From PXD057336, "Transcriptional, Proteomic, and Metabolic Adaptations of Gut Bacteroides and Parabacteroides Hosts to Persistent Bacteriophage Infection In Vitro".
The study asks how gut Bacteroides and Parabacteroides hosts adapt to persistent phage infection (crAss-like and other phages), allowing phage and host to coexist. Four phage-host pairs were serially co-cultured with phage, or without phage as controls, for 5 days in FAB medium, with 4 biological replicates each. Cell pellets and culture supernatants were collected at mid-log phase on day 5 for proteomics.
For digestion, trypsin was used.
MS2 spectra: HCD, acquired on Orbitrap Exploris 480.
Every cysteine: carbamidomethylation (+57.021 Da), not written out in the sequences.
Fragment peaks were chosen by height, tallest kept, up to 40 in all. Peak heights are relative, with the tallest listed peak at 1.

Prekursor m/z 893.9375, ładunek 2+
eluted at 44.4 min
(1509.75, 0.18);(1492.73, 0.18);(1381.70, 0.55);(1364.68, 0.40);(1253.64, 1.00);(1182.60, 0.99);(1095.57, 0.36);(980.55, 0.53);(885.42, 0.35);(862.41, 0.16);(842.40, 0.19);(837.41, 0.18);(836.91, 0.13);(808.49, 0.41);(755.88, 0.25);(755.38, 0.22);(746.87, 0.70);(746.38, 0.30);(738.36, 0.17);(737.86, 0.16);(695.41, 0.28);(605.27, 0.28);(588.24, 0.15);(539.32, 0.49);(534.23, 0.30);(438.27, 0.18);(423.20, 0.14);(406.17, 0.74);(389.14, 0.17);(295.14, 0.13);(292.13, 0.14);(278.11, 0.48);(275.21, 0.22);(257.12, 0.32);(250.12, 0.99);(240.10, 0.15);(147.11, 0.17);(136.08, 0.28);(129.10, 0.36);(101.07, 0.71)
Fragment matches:
  147.11 y1 +K
  275.21 y2 +K
  438.27 y3 +Y
  539.32 y4 +T
  695.41 y6 +GV
  808.49 y7 +L
  980.55 y9 +GD
  1095.57 y10 +D
  1182.60 y11 +S
  1253.64 y12 +A
  1381.70 y13 +Q
  1509.75 y14 +Q
  755.38 y14++
  836.91 y15++ +Y
  278.11 b2 +NY
  406.17 b3 +Q
  534.23 b4 +Q
  605.27 b5 +A
  129.10 y1-H2O
  1364.68 y13-NH3
  1492.73 y14-NH3
  746.38 y14-H2O++
  746.87 y14-NH3++
  389.14 b3-NH3
  588.24 b5-NH3
  250.12 a2
  885.42 precursor-NH3++
  257.12 internal QQ
  292.13 internal YQ
  101.07 Q immonium
  136.08 Y immonium
  755.88 y14++ iso1
  837.41 y15++ iso1
Peptide matches: {"NYQQASDGDLGVTYKK": "99%"}
Calculated monoisotopic mass: 1785.8533 Da
Bond coverage: 13 of 15
Observed mass: 1785.860 Da